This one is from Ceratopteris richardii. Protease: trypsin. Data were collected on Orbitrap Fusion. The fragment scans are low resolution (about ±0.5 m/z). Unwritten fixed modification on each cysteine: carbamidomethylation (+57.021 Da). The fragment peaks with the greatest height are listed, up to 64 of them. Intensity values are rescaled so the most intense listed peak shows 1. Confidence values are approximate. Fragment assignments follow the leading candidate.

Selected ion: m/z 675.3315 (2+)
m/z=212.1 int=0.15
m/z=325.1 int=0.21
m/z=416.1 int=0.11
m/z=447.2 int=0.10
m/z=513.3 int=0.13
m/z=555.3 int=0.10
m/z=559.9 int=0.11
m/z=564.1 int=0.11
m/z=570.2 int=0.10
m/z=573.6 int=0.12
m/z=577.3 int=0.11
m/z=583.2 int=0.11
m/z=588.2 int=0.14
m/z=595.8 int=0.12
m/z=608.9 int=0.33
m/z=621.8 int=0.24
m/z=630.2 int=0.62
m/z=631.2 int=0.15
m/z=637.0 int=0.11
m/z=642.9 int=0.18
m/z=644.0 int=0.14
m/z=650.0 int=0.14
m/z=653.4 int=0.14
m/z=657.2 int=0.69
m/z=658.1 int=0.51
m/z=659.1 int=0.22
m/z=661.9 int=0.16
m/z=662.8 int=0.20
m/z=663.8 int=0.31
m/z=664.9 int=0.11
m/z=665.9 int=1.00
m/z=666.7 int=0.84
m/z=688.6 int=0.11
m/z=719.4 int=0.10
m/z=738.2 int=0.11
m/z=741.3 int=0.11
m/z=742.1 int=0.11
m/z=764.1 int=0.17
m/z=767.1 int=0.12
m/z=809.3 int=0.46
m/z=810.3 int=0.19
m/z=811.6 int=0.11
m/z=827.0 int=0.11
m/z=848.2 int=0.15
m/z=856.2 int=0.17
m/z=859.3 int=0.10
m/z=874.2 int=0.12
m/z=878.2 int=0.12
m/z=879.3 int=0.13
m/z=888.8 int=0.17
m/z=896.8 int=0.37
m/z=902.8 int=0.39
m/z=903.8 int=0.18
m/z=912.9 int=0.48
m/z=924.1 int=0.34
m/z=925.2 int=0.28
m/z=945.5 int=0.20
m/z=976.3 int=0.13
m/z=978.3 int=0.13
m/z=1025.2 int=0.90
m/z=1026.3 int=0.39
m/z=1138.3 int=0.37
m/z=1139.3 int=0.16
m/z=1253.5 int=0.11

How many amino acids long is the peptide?
Length: 12 residues.

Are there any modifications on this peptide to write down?
The answer is no.

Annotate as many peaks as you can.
{"y5": 608.9, "y6": 738.2, "y7": 809.3, "y8": 924.1, "y9": 1025.2, "y9^2": 513.3, "y10": 1138.3, "b2": 212.1, "b3": 325.1, "b7": 741.3, "prec-18^2": 665.9, "y7 M+1": 810.3, "y9 M+1": 1026.3, "y10 M+1": 1139.3}

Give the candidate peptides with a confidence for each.
PNITDAEYDALK
P(correct): 98%